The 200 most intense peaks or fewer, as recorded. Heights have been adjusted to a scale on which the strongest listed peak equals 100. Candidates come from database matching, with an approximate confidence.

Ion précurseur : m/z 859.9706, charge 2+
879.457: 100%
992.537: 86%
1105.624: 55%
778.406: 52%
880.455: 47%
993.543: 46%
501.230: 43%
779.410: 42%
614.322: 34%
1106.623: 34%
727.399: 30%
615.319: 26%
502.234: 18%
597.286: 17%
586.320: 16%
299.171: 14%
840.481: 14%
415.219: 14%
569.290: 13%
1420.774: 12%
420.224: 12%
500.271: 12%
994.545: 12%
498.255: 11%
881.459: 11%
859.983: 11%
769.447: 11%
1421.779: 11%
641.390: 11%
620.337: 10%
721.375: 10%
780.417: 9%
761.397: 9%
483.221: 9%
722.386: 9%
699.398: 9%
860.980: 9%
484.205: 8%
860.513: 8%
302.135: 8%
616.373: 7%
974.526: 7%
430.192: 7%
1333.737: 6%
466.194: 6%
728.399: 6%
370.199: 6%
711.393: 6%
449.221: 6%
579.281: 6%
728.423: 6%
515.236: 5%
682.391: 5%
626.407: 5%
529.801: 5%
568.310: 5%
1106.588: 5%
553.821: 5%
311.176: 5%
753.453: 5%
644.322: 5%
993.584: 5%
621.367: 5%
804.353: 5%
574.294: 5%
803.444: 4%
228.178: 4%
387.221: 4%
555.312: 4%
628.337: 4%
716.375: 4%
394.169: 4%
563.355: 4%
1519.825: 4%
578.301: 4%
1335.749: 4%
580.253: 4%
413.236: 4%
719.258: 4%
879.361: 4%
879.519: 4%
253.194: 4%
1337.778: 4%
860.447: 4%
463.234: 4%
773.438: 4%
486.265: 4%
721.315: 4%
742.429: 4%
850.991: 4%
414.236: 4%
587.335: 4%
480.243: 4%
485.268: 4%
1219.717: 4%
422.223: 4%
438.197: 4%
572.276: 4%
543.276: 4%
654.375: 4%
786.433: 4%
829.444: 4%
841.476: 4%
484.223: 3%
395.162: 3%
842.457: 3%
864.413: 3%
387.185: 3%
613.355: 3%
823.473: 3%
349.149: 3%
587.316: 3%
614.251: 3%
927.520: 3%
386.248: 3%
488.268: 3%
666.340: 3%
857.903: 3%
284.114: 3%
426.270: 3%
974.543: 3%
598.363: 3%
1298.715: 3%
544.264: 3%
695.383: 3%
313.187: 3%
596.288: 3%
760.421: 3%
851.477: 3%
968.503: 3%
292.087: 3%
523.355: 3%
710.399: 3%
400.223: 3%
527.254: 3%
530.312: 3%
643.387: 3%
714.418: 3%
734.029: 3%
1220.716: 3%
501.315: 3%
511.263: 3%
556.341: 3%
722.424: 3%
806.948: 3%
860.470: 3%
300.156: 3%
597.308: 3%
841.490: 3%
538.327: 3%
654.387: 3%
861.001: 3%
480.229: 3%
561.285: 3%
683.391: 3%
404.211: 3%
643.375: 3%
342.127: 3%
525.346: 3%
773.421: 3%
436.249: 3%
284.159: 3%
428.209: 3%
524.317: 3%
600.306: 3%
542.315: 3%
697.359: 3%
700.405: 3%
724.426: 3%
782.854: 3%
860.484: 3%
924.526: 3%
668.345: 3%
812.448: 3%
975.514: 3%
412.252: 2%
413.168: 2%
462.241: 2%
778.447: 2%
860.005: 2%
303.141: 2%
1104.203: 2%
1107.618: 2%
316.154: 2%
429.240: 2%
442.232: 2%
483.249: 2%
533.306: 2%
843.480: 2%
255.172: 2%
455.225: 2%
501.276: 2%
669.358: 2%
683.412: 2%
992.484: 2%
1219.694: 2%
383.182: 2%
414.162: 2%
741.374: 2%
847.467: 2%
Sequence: AQVSDIIITGTSLSASR (firm)
Modifications: none; Molecular formula: C72H127N21O27; Theoretical neutral mass: 1717.9210 Da; Precursor error: +3.3 ppm; Bond coverage: 12 of 16; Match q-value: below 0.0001; Observed mass: 1717.927 Da
Peaks accounted for: 299.171 = b_3; 302.135 = internal VSD; 303.141 = internal VSD isotope; 415.219 = internal VSDI; 420.224 = y_4; 430.192 = internal QVSD; 483.221 = b_5-H2O; 484.205 = b_5-NH3; 484.223 = b_5-H2O isotope; 501.230 = b_5; 502.234 = b_5 isotope; 533.306 = y_5; 586.320 = a_6; 597.286 = b_6-NH3; 614.322 = b_6; 620.337 = y_6; 721.375 = y_7; 727.399 = b_7; 728.399 = b_7 isotope; 760.421 = y_15++; 778.406 = y_8; 779.410 = y_8 isotope; 780.417 = y_8 2nd isotope; 840.481 = b_8; 841.490 = b_8 isotope; 879.457 = y_9; 880.455 = y_9 isotope; 881.459 = y_9 2nd isotope; 974.526 = y_10-H2O; 975.514 = y_10-NH3; 992.537 = y_10; 993.543 = y_10 isotope; 994.545 = y_10 2nd isotope; 1105.624 = y_11; 1106.623 = y_11 isotope; 1107.618 = y_11 2nd isotope; 1333.737 = y_13; 1420.774 = y_14; 1421.779 = y_14 isotope; 1519.825 = y_15

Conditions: Source organism: Adineta vaga. Enzymatic digestion was performed using trypsin. The spectra were recorded on timsTOF Pro.